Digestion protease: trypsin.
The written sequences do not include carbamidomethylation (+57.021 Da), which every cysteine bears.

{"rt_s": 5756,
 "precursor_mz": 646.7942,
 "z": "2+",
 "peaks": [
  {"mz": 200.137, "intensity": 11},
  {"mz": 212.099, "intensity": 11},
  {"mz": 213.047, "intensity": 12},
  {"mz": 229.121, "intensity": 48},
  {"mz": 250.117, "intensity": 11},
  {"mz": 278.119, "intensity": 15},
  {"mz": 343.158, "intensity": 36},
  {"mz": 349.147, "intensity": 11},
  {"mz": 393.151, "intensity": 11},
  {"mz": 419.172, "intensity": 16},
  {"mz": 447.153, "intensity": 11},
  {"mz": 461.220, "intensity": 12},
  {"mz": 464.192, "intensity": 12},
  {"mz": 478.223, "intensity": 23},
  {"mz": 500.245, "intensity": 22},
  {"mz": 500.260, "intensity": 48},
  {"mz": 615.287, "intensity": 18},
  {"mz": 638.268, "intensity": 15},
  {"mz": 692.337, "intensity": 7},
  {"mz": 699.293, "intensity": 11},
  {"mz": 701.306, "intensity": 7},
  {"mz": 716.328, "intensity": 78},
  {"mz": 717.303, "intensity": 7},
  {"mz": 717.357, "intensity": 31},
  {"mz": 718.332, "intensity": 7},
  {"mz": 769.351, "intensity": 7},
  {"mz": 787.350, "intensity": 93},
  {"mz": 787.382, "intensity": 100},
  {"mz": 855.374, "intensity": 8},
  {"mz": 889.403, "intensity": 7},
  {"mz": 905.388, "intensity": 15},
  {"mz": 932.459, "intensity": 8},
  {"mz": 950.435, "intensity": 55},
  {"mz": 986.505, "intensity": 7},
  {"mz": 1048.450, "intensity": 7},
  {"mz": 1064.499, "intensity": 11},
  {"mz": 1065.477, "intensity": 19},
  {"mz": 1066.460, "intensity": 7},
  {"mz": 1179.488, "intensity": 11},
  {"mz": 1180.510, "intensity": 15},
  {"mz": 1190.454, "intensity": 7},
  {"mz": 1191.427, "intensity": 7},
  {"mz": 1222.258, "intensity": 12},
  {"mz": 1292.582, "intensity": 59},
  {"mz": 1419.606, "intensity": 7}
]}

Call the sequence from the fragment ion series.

Precursor record: m/z 646.7942 | charge 2+ | neutral mass 1291.574 Da.

y series (read from the C-terminus; start 19.018, water plus a proton):
y ion 500.260: +481.242 = an unassigned stretch
y ion 615.287: +115.027 = tentatively D
y ion 716.328: +101.041 = T
y ion 787.382: +71.054 = A
y ion 950.435: +163.053 = Y
y ion 1179.488: +229.053 = a gap that could be D + N
MH+ minus the last y ion: 113.09 = L/I

b ladder, starting at 1.007 for a proton, read from the N-terminus:
b2 229.121: +228.114 = a gap that could be D + L/I, or E + V
b3 343.158: +114.037 = N

The complement of y 1179.488 lies 115.02 from b 229.121: D

Reading, N- to C-terminus: LDNYAT[gap 115.027][gap 481.242] (unresolved stretches are given as masses). Mass does not tell L from I, so L stands for either.

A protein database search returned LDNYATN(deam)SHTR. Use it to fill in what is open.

The gap of 115.027 is N(deam), calculated 115.027.
The gap of 481.242 is SHTR, calculated 481.240.
The peptide's calculated mass is 1291.579 Da.

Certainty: high
Assigned peaks: 787.382 = y_7 | 716.328 = y_6 | 950.435 = y_8 | 229.121 = b_2 | 500.260 = y_4 | 343.158 = b_3 | 615.287 = y_5 | 1179.488 = y_10 | 699.293 = y_6-NH3 | 769.351 = y_7-H2O